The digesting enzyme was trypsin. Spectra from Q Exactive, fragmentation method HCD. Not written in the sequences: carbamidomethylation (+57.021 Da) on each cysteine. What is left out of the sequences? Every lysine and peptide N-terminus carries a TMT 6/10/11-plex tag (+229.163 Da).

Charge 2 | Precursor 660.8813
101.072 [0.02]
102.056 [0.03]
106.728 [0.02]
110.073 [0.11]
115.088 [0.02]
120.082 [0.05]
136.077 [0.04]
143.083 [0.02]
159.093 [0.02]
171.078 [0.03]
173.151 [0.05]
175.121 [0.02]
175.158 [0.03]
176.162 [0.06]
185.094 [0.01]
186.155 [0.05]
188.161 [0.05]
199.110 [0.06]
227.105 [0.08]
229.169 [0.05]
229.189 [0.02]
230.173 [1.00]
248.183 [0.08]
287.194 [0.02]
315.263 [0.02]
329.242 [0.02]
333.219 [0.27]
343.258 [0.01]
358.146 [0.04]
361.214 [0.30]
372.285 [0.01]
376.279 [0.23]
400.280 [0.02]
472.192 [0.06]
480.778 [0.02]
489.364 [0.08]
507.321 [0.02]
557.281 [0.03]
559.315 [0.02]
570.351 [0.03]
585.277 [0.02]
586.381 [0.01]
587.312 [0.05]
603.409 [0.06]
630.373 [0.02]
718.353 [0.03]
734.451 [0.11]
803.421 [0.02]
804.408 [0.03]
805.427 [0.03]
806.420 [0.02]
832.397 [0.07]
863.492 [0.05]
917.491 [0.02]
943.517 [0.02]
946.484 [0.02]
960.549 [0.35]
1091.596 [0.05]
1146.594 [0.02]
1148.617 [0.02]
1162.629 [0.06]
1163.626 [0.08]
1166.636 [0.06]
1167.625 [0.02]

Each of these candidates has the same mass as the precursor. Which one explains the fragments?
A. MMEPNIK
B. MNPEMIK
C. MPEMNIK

Candidate C.

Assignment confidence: near certain
Matched peaks: 102.056 is immonium E, 230.173 is tag ion, 333.219 is a1, 358.146 is internal PEM, 361.214 is b1, 376.279 is y1, 472.192 is internal PEMN, 480.778 is y6++, 489.364 is y2, 559.315 is a3, 585.277 is internal PEMNI, 586.381 is y3-NH3, 587.312 is b3, 603.409 is y3, 718.353 is b4, 734.451 is y4, 804.408 is a5, 832.397 is b5, 863.492 is y5, 943.517 is y6-NH3, 960.549 is y6